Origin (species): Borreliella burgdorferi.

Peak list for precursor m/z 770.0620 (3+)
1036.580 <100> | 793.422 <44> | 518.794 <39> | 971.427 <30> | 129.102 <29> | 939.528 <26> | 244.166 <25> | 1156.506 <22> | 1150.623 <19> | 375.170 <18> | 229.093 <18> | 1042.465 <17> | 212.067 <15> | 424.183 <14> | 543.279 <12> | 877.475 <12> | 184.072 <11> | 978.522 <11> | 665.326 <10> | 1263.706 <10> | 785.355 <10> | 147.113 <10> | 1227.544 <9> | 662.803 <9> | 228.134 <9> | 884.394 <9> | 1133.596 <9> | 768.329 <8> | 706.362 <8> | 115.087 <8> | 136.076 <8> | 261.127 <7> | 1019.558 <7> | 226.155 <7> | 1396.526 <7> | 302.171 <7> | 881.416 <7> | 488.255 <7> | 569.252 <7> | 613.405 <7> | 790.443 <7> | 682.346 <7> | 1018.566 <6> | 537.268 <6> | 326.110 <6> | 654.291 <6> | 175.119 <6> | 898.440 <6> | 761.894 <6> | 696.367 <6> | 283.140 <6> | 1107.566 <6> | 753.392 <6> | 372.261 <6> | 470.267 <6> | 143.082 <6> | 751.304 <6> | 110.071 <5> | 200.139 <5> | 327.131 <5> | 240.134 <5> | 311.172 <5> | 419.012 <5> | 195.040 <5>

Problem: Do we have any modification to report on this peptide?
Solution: Yes, it has oxidation on M9.

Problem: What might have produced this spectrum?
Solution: NNNNTINIM(+15.99)LNPPNDIQKPK
How sure: 99%

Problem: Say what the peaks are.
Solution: 129.10 y1-H2O | 147.11 y1 | 200.14 internal IN-CO | 212.07 b2-NH3 | 226.16 y2-H2O | 228.13 internal IN | 229.09 b2 | 244.17 y2 | 261.13 internal IM(+15.99) | 326.11 b3-NH3 | 327.13 internal PND | 372.26 y3 | 375.17 internal NIM(+15.99) | 424.18 internal PPND | 470.27 y8++ | 488.26 internal INIM(+15.99) | 518.79 y9++ | 537.27 internal PPNDI | 613.41 y5 | 654.29 b6-NH3 | 665.33 internal PPNDIQ | 696.37 internal PNDIQK | 768.33 b7-NH3 | 785.36 b7 | 881.42 b8-NH3 | 898.44 b8 | 939.53 y8 | 1018.57 y9-H2O | 1019.56 y9-NH3 | 1036.58 y9 | 1133.60 y10-NH3 | 1150.62 y10 | 1263.71 y11